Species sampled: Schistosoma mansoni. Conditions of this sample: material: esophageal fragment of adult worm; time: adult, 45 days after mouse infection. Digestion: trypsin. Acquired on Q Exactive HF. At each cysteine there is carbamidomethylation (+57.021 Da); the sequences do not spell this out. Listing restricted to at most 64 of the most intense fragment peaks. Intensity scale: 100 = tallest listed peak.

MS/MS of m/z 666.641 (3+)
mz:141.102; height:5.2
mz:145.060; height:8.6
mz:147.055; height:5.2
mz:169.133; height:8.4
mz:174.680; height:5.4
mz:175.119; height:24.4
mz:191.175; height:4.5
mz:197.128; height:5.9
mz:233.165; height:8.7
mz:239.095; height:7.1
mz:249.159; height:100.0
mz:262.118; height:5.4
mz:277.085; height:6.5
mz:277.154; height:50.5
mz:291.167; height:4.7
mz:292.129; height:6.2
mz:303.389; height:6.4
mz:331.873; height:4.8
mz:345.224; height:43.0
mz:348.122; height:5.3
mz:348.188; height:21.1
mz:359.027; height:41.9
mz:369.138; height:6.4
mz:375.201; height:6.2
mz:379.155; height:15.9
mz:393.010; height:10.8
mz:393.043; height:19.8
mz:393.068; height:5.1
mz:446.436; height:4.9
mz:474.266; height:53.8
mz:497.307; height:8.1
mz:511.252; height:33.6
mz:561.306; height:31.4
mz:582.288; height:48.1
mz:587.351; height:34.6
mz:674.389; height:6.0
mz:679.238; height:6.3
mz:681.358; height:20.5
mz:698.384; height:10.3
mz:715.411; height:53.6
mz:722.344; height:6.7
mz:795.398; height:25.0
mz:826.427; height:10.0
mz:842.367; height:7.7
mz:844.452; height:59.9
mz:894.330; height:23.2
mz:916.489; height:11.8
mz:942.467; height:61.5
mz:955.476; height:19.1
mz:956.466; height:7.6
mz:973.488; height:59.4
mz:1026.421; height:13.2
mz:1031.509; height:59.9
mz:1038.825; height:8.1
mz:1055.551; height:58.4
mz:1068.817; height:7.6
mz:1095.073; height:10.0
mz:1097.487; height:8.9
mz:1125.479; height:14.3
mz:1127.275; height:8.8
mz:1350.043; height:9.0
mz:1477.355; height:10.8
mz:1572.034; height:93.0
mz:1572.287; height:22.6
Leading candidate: TSMM(ox)EASGTLEEQLEGIR
Posterior probability: 50%
Alternatives: TSM(ox)MEASGTLEEQLEGIR (40%)
The peaks do not settle the modification site.
Peak annotations (first sequence):
y1: 175.119
y3: 345.224
y4: 474.266
y5: 587.351
y6: 715.411
y7: 844.452
y8: 973.488
y6-NH3: 698.384
y8-H2O: 955.476
y8-NH3: 956.466
b9-H2O: 894.330
a3: 292.129
internal M(ox)EA: 348.122